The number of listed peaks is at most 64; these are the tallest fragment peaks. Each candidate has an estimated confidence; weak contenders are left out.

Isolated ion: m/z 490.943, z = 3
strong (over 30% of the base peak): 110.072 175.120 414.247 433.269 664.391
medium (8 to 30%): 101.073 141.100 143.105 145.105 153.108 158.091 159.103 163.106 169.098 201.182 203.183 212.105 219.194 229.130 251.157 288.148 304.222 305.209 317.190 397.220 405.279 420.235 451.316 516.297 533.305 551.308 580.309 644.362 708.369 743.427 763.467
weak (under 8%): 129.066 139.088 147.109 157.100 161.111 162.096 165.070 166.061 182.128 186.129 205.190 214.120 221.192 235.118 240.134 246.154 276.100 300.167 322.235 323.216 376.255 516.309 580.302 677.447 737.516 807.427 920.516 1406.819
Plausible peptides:
1. [iTRAQ8plex]-QM[Oxidation]QVLHPAAR (prob. 99%)
PTMs: an iTRAQ 8-plex tag on the N-terminus and oxidation on M2 | Elemental formula: C56[13C]7H107N20[15N]O17S | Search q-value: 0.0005 | Taxon: Homo sapiens | Observed mass: 1469.807 Da
Matched peaks:
110.07,immonium H
158.09,y1-NH3
159.10,y3++
169.10,internal PA
175.12,y1
229.13,y2-NH3
235.12,internal HP
240.13,internal PAA
246.15,y2
276.10,internal M[Oxidation]Q
300.17,y3-NH3
317.19,y3
397.22,y4-NH3
405.28,a1
414.25,y4
433.27,b1
516.31,b2-CH4SO
551.31,y5
580.31,b2
664.39,y6
708.37,b3
763.47,y7
807.43,b4
920.52,b5

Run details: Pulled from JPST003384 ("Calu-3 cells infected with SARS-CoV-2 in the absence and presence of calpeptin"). The sample material stems from Homo sapiens. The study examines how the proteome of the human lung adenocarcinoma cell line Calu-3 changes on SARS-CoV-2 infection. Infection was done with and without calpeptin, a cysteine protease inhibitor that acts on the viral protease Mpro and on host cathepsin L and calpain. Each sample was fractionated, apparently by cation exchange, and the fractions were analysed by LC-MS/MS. The sample: strain: Calu-3; material: cells. Digest: trypsin. Instrument of acquisition: TripleTOF 5600.